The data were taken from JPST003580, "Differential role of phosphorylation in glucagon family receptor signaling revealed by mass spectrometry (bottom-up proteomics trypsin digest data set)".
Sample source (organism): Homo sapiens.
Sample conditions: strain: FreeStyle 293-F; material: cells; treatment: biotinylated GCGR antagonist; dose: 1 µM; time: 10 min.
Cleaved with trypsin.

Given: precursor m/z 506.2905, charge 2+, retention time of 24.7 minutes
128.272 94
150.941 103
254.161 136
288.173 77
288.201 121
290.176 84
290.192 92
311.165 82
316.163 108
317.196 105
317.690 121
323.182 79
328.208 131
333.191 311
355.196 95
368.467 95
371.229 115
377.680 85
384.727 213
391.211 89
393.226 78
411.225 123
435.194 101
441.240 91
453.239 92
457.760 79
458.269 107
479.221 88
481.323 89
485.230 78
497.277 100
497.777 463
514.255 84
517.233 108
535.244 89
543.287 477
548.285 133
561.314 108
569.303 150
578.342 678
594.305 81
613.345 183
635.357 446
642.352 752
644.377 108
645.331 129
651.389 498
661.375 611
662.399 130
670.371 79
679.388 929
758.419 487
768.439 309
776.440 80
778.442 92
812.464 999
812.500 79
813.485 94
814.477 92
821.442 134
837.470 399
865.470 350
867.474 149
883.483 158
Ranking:
1. PRPLNTWK (confidence 99%)
Precursor mass error: +0.3 ppm; Explained intensity: 38%; Cleavages seen: 7 of 7
Identified fragments: 679.388 [b6+], 578.342 [b5+], 661.375 [y5+], 758.419 [y6+], 497.777 [precursor-NH3++], 837.470 [a7+], 865.470 [b7+], 333.191 [y2+], 254.161 [b2+], 548.285 [y4+], 316.163 [y2-NH3+], 561.314 [b5-NH3+], 497.277 [precursor-H2O++], 457.760 [y7++]